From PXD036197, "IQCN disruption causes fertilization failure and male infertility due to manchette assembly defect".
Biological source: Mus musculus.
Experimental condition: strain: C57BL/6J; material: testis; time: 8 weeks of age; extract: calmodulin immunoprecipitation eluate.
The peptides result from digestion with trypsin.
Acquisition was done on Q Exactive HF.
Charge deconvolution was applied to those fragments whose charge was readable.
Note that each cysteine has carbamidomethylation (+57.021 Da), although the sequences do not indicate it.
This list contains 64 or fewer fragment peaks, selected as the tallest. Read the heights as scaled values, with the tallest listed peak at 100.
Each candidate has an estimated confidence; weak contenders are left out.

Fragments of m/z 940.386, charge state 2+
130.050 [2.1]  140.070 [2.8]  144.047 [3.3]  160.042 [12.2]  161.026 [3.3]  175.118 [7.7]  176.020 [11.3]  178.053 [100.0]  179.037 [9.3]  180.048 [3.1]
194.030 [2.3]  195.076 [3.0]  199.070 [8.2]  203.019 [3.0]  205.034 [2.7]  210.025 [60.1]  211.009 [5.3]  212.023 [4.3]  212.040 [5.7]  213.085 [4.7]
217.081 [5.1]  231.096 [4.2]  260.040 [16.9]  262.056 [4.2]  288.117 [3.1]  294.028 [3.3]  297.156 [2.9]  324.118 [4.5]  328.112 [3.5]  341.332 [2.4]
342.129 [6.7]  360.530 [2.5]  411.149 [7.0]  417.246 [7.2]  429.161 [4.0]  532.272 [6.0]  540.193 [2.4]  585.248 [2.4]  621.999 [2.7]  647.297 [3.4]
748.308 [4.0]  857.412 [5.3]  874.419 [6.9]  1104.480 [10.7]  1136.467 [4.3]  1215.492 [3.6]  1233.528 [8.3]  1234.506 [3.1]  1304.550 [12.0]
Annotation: y1 (175.118), y3 (417.246), y4 (532.272), y5 (647.297), y7 (874.419), y9 (1104.480), y10 (1233.528), y11 (1304.550), b2 (231.096), y7-NH3 (857.412), y10-H2O (1215.492), b2-H2O (213.085), b3-H2O (342.129), b4-H2O (429.161), internal SEA (288.117)
Interpretation: ETESEAEDDNLDDLER, probability 0.99
PTMs: none
Cleavages seen: 9 of 15
Order taken from the database: E1-T2, E3-E5, N10-L11, L14-E15